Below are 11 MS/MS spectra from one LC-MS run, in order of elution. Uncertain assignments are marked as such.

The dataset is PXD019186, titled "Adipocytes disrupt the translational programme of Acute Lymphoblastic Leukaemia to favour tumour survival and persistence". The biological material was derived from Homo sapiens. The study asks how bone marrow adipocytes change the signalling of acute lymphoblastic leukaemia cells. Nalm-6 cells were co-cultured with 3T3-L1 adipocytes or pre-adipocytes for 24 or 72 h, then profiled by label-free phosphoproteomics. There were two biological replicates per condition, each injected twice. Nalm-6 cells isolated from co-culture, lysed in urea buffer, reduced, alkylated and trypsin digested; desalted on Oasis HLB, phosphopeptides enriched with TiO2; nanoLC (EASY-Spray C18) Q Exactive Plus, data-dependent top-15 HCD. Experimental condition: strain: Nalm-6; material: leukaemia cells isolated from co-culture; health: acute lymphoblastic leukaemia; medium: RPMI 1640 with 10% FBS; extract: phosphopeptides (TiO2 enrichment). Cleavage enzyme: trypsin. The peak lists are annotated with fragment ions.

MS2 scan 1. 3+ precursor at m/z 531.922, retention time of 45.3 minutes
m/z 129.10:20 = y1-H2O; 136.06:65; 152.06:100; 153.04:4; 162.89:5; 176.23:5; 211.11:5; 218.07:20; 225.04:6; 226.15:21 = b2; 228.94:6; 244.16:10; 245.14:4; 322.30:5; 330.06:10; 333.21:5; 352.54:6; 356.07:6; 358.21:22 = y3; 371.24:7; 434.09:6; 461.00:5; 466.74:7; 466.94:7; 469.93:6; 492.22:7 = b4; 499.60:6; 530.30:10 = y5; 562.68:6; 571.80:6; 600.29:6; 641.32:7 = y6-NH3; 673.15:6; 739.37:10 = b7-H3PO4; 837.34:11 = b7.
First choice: KPS(+79.97)VSEEVQATPNK (65%) / KPSVS(+79.97)EEVQATPNK (25%)
Same sequence; the site is what is uncertain.
Taxon: Homo sapiens | Precursor neutral mass: 1592.744 Da

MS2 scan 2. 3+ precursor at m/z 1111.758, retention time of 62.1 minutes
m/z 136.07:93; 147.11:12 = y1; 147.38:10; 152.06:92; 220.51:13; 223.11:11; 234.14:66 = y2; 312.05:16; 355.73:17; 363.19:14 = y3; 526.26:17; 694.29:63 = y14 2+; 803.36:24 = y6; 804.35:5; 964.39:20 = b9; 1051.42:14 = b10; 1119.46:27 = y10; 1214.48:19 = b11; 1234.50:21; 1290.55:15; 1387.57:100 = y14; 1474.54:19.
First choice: GYNHGQGSYSYSNSYNS(+79.97)PGGGGGSDYNYESK (45%) / GYNHGQGSYSYSNS(+79.97)YNSPGGGGGSDYNYESK (25%) / GYNHGQGSYSYS(+79.97)NSYNSPGGGGGSDYNYESK (15%) / GYNHGQGSYSYSNSY(+79.97)NSPGGGGGSDYNYESK (5%)
Same sequence; the site is what is uncertain.
Taxon: Homo sapiens | Precursor neutral mass: 3332.252 Da

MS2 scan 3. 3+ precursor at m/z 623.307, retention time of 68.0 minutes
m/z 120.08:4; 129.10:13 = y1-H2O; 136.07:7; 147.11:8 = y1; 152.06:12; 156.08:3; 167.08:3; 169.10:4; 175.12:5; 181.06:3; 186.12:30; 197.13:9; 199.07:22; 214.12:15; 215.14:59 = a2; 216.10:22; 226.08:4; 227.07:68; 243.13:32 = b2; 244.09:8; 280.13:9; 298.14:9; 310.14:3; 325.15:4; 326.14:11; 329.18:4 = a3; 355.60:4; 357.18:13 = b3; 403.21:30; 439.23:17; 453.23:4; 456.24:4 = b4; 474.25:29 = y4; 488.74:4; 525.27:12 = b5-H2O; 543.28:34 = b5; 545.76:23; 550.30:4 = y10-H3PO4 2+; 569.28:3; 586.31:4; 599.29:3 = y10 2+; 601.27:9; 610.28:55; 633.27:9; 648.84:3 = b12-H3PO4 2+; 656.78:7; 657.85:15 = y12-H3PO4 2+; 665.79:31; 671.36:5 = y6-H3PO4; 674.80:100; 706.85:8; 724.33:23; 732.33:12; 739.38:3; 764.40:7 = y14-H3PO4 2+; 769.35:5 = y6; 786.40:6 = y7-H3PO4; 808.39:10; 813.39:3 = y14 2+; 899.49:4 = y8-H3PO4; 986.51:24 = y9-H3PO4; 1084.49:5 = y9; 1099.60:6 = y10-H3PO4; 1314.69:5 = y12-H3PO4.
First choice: LENVSQLSLDKS(+79.97)PTEK (99%)
Theoretical neutral mass: 1866.8976 Da | Taxon: Homo sapiens | Precursor neutral mass: 1866.899 Da | Stretches of unproven order: L1-E2, S8-D10, K11-S12, P13-E15

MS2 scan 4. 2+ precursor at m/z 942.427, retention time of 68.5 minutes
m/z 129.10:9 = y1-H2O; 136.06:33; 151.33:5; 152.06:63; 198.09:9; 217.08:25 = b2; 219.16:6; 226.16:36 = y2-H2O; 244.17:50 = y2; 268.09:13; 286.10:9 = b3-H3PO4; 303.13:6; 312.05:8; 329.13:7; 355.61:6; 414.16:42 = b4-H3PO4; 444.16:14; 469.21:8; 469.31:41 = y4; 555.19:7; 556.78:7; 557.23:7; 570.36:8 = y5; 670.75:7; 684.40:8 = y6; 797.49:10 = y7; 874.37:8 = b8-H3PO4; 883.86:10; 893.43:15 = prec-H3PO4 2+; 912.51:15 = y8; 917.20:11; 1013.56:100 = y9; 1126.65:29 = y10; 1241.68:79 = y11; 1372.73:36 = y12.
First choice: SES(+79.97)QMDITDINTPKPK (95%)
Theoretical neutral mass: 1882.8384 Da | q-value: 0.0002 | Taxon: Homo sapiens | Precursor neutral mass: 1882.839 Da | Stretches of unproven order: S1-E2, S3-Q4, P13-K14, P15-K16

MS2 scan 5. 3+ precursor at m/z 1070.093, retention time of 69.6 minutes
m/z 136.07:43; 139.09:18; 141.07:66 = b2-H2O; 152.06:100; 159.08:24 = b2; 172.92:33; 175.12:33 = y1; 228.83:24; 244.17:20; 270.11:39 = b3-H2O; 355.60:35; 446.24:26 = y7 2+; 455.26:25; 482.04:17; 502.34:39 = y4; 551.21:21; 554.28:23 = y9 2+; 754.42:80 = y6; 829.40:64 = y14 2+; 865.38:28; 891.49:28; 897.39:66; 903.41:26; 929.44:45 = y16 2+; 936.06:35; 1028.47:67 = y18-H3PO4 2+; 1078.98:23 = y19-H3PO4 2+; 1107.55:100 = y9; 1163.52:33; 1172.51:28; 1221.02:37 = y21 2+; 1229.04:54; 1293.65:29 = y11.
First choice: GTEPS(+79.97)TDGETS(+79.97)EAESNYSVSEHHDTILR (40%) / GT(+79.97)EPSTDGETS(+79.97)EAESNYSVSEHHDTILR (25%) / GTEPST(+79.97)DGETS(+79.97)EAESNYSVSEHHDTILR (15%)
Same sequence; the site is what is uncertain.
Precursor neutral mass: 3207.257 Da

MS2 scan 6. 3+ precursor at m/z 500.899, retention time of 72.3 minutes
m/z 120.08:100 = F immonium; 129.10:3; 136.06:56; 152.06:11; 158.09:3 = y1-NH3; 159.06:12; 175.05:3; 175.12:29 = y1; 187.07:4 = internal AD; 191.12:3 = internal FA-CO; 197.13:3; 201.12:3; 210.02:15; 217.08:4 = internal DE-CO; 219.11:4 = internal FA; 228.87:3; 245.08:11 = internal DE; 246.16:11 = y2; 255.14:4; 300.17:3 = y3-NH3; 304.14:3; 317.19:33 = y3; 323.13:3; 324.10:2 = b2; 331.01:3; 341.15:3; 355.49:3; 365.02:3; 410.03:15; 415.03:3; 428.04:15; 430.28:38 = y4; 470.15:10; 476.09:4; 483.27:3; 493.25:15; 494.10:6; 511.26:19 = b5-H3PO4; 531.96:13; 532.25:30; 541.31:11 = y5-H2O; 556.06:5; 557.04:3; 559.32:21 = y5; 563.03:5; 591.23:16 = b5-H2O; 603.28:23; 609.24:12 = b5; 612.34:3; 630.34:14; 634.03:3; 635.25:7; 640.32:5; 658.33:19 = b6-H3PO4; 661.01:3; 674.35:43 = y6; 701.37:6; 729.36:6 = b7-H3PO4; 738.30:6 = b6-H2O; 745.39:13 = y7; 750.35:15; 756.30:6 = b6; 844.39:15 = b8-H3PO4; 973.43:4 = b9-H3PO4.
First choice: S(+79.97)RPTSFADELAAR (80%) / SRPT(+79.97)SFADELAAR (15%)
Same sequence; the site is what is uncertain.
Precursor neutral mass: 1499.675 Da

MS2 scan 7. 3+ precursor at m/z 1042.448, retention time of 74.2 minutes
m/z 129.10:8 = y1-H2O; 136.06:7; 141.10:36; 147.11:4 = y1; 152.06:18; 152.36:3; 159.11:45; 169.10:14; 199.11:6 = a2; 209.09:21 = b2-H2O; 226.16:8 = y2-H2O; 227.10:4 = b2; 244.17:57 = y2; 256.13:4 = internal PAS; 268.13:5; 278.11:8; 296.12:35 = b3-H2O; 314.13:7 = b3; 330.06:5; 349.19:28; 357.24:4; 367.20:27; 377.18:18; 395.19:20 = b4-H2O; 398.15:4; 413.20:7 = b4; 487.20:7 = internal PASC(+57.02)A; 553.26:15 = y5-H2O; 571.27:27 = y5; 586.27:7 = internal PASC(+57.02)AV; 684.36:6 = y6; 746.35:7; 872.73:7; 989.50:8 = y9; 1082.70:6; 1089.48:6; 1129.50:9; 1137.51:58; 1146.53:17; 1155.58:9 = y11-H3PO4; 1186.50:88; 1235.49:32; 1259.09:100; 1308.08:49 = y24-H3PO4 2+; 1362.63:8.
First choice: EPSVPASC(+57.02)AVSATYERS(+79.97)PS(+79.97)PAHLPDDPK (40%) / EPSVPASC(+57.02)AVS(+79.97)ATYERSPS(+79.97)PAHLPDDPK (10%) / EPSVPAS(+79.97)C(+57.02)AVSATYERSPS(+79.97)PAHLPDDPK (10%) / EPSVPASC(+57.02)AVS(+79.97)ATYERS(+79.97)PSPAHLPDDPK (5%)
Same sequence; the site is what is uncertain.
Precursor neutral mass: 3124.322 Da

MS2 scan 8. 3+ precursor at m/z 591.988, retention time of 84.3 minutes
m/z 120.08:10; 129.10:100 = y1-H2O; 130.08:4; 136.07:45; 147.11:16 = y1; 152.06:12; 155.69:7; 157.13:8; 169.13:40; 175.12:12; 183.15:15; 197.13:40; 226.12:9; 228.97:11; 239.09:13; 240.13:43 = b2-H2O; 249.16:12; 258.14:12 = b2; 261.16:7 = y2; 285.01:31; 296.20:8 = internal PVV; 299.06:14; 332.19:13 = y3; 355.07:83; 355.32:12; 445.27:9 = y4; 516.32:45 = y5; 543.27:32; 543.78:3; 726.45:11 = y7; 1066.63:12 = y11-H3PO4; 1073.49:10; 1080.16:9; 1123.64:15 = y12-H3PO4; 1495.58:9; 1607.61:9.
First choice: KEPVVGGTLS(+79.97)PLALANK (85%) / KEPVVGGT(+79.97)LSPLALANK (15%)
Same sequence; the site is what is uncertain.
Theoretical neutral mass: 1772.9438 Da | Taxon: Homo sapiens | Precursor neutral mass: 1772.942 Da | Stretches of unproven order: K1-E2, P3-S10, P11-L12

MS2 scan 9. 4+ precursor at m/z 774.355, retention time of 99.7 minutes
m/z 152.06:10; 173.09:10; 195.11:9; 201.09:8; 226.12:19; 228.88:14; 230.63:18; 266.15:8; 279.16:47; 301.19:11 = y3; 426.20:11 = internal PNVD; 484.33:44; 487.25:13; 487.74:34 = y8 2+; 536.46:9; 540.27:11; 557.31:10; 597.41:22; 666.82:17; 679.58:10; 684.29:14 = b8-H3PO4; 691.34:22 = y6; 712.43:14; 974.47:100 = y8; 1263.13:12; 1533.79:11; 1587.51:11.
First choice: S(+79.97)NSGLGGEVSGVMSKPNVDPQPWFQDGPK (40%) / SNS(+79.97)GLGGEVSGVMSKPNVDPQPWFQDGPK (10%) / SNSGLGGEVSGVMS(+79.97)KPNVDPQPWFQDGPK (5%)
Same sequence; the site is what is uncertain.
Precursor neutral mass: 3093.391 Da

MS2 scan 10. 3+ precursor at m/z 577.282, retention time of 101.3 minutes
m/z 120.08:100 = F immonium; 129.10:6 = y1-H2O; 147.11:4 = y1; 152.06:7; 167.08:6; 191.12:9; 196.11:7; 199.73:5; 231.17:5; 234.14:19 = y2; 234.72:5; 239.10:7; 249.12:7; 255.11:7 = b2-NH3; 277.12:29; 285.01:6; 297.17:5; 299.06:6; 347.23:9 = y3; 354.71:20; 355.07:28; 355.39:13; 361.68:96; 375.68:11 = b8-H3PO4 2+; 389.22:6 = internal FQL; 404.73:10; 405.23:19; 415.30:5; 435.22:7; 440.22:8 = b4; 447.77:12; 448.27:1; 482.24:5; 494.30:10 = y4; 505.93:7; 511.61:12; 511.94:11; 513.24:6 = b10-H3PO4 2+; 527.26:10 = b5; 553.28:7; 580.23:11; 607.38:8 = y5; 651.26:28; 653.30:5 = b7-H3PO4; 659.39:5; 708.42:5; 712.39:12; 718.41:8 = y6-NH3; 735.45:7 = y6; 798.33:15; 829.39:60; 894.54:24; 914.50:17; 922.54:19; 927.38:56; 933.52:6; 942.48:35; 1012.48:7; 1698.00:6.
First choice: DRPASGS(+79.97)PFQLFLSK (98%)
Theoretical neutral mass: 1728.8236 Da | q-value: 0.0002 | Taxon: Homo sapiens | Precursor neutral mass: 1728.824 Da | Stretches of unproven order: D1-A4, G6-F9

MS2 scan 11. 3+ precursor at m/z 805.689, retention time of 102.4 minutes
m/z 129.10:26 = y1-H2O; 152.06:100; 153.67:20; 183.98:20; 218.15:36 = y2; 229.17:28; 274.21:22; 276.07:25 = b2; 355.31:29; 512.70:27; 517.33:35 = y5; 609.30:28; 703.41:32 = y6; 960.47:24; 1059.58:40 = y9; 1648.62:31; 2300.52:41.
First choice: C(+57.02)DAGS(+79.97)PSKDSAAEENLWSLVAK (40%) / C(+57.02)DAGSPSKDS(+79.97)AAEENLWSLVAK (10%) / C(+57.02)DAGSPS(+79.97)KDSAAEENLWSLVAK (10%)
Same sequence; the site is what is uncertain.
Precursor neutral mass: 2414.045 Da